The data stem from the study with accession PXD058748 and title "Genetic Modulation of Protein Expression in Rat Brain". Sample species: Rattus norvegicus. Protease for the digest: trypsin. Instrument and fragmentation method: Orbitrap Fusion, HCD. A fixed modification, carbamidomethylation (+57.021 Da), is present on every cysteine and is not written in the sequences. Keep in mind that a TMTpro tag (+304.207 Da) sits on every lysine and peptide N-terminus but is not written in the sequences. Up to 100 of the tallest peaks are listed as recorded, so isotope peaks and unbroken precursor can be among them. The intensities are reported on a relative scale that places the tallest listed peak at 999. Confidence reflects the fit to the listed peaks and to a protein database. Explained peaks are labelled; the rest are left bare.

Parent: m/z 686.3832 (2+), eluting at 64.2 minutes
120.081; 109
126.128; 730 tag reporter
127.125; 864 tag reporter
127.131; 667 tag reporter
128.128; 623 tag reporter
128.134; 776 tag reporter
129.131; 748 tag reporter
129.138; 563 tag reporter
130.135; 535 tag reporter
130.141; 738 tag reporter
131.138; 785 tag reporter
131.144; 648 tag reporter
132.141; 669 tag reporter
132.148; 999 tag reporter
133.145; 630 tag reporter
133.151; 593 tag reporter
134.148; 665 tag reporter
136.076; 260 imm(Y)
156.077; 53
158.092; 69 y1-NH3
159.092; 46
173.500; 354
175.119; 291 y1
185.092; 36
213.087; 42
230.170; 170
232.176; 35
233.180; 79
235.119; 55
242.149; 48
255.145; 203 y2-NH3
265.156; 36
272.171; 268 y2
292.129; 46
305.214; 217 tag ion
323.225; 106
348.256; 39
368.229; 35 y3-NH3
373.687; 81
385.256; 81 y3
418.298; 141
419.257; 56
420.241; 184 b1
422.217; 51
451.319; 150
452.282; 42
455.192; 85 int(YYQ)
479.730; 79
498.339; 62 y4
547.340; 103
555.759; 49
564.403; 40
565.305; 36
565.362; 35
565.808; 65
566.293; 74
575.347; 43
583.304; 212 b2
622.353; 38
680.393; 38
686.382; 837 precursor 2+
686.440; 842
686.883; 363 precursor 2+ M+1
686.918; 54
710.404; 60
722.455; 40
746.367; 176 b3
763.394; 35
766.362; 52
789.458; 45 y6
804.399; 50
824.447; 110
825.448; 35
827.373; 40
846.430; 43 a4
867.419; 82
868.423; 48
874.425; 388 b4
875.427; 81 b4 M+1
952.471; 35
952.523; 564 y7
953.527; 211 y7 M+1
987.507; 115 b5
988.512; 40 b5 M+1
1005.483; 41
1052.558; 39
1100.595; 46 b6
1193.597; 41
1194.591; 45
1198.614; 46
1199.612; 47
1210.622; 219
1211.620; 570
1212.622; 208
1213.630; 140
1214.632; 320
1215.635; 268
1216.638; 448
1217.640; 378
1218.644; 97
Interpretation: DYYQIIPR
How sure: 99%
Backbone bonds with an ion: 7 of 7
Protein: Protein O-glucosyltransferase 1 (Poglut1, G3V9D0)
Residues: 379-386
Species: Rattus norvegicus
Observed mass: 1370.752 Da
Order taken from the database: none